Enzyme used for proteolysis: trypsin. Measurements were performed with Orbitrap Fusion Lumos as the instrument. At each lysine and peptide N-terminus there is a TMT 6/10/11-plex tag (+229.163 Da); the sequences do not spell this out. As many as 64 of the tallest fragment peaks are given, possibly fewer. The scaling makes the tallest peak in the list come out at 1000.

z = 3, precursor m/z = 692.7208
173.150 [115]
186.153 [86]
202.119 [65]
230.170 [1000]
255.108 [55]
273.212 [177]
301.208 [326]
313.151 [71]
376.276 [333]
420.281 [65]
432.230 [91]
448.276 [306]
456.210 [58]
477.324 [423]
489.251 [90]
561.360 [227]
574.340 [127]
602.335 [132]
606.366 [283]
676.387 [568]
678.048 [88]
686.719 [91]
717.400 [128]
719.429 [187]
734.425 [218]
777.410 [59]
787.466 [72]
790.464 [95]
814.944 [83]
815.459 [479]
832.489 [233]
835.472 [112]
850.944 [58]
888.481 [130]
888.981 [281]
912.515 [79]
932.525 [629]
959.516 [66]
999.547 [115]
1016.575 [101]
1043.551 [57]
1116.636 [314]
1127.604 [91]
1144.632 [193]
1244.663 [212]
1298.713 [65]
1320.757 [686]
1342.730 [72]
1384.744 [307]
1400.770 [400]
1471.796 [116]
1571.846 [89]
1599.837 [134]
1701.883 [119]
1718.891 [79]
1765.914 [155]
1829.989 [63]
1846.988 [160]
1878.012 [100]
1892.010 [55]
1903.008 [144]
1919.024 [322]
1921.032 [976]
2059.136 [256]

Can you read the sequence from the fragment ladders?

The neutral mass is 2075.141 Da for the 3+ precursor at m/z 692.7208.

From the C-terminus, the y series, with water plus one proton (19.018) as its origin:
y1 376.276: +357.258 = K(+229.16)
y2 477.324: +101.048 = T
y3 606.366: +129.042 = E
y4 734.425: +128.059 = Q
y5 835.472: +101.047 = T
y6 932.525: +97.053 = P
y ion 1244.663: +312.138 = an unread stretch
y ion 1400.770: +156.107 = R
Intact peptide (MH+) less the final y ion: 675.38 = an unread stretch

b series, N-terminal end first, starting from the mass of a proton (1.007):
b1 301.208: +300.201 = A with the terminal +229.16
b2 448.276: +147.068 = F
b3 561.360: +113.084 = L/I
b4 676.387: +115.027 = D
b5 832.489: +156.102 = R
b7 1016.575: +184.086 = perhaps P + S (order unknown)
b8 1144.632: +128.057 = Q
b10 1342.730: +198.098 = perhaps P + T (order unknown)
b12 1599.837: +257.107 = perhaps A + W, or E + Q (order unknown)
From the last b ion up to MH+ less water: 458.30 = perhaps K(+229.16) + T (order unknown)

These singly charged ions give only part of the sequence: AFLDR{184.086}QPTQETK. L is written for L/I.

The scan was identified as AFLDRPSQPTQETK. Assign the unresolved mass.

184.086: PS, 184.085 by calculation
Its calculated mass is 2075.142 Da, and the precursor gives 2075.141.

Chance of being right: 99%
Peak labels:
376.276  y1+
477.324  y2+
606.366  y3+
734.425  y4+
835.472  y5+
932.525  y6+
1244.663  y9+
1400.770  y10+
814.944  y12++
888.481  y13++
301.208  b1+
448.276  b2+
561.360  b3+
676.387  b4+
832.489  b5+
1016.575  b7+
1144.632  b8+
1342.730  b10+
1599.837  b12+
850.944  b13++
717.400  y4-NH3+
1043.551  y7-NH3+
815.459  b5-NH3+
912.515  b6-NH3+
999.547  b7-NH3+
1127.604  b8-NH3+
273.212  a1+
420.281  a2+
1116.636  a8+
1571.846  a12+
686.719  prec-H2O+++
313.151  internal PSQ
456.210  internal PTQE
230.170  whole tag